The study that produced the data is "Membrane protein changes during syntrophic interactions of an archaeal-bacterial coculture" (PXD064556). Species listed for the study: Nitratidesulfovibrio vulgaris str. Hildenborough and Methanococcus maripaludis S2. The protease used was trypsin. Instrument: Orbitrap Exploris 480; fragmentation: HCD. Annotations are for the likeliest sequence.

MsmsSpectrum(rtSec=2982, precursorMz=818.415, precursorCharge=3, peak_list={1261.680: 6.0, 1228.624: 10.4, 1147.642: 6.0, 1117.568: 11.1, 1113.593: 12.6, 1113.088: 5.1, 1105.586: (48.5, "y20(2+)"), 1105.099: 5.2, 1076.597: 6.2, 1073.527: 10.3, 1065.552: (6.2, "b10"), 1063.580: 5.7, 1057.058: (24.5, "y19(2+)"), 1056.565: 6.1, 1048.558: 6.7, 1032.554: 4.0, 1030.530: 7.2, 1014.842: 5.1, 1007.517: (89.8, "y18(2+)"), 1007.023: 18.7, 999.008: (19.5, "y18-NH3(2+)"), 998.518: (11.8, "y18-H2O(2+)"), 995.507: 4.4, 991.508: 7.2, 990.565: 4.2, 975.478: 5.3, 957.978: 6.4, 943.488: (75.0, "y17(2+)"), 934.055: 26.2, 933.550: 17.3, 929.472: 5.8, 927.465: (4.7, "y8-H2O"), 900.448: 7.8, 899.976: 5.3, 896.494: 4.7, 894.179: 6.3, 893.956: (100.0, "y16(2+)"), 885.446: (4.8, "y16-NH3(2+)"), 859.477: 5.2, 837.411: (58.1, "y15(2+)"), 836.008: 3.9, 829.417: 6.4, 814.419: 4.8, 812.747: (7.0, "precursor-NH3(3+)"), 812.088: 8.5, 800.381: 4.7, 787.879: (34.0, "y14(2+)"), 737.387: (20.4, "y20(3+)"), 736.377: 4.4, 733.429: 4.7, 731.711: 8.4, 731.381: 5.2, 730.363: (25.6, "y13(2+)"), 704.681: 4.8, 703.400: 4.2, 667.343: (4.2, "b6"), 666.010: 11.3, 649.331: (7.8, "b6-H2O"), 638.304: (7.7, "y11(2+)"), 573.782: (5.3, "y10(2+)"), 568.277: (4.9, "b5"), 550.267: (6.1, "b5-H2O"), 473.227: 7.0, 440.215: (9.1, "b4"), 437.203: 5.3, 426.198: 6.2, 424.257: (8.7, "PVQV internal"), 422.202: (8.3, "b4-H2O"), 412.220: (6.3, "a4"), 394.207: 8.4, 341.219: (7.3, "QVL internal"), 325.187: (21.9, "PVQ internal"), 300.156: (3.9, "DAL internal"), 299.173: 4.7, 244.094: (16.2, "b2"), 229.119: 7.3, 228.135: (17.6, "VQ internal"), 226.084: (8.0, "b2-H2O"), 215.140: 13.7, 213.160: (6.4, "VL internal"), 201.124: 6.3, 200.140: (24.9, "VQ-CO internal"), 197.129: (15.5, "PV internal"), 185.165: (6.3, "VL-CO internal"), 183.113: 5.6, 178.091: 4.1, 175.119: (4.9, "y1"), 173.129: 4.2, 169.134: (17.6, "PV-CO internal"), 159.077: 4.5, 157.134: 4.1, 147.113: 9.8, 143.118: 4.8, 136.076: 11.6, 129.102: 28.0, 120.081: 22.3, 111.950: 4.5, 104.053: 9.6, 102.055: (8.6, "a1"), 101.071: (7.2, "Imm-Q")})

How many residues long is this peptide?
Its length is 22 residues.

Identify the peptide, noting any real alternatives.
ENPVQVLVDALENSGPREETTR (very strong, 99%)